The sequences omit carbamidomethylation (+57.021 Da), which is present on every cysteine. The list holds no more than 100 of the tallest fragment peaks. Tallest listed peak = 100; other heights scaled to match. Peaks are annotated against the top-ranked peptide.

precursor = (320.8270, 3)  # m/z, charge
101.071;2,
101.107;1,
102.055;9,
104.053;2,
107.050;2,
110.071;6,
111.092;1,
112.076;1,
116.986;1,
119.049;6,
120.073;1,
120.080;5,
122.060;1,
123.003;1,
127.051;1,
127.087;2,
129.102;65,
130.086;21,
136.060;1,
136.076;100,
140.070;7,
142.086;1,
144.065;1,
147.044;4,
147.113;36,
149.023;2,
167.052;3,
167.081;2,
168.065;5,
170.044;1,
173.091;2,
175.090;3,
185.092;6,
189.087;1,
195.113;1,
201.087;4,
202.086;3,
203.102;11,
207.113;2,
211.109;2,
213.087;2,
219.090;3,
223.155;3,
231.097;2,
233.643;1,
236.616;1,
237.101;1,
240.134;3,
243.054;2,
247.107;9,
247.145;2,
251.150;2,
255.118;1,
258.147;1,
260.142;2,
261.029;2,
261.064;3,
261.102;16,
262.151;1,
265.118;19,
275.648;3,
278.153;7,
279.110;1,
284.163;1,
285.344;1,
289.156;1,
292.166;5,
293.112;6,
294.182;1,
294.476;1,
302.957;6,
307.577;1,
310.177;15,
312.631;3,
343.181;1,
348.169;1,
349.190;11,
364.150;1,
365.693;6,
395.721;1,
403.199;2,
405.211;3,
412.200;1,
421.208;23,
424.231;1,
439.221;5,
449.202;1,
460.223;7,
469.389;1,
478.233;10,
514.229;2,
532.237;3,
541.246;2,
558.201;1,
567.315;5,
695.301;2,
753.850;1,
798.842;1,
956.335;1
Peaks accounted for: y1 +K = 147.113, y2 +Y = 310.177, y3 +E = 439.221, y4 +K = 567.315, y4^2 = 284.163, y5^2 +Y = 365.693, b2 +TE = 231.097, y1-H2O = 129.102, y1-NH3 = 130.086, y2-H2O = 292.166, y3-H2O = 421.208, y3-H2O^2 = 211.109, y4-NH3^2 = 275.648, b2-H2O = 213.087, a2 = 203.102, int(KE-H2O) = 240.134, int(KE) = 258.147, int(EY-CO) = 265.118, int(EY) = 293.112, K immonium = 101.107, E immonium = 102.055, Y immonium = 136.076
Likeliest peptide: TEYKEYK
Confidence: 99%
Close rivals: none
Error: -0.9 ppm
Specificity: one end was not made by the enzyme

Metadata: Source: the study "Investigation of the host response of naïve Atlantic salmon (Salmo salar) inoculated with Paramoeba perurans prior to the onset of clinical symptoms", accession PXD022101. The sample was sourced from Salmo salar. The sample: material: blood serum. The digestion used trypsin. MS2 spectra: HCD, acquired on Q Exactive.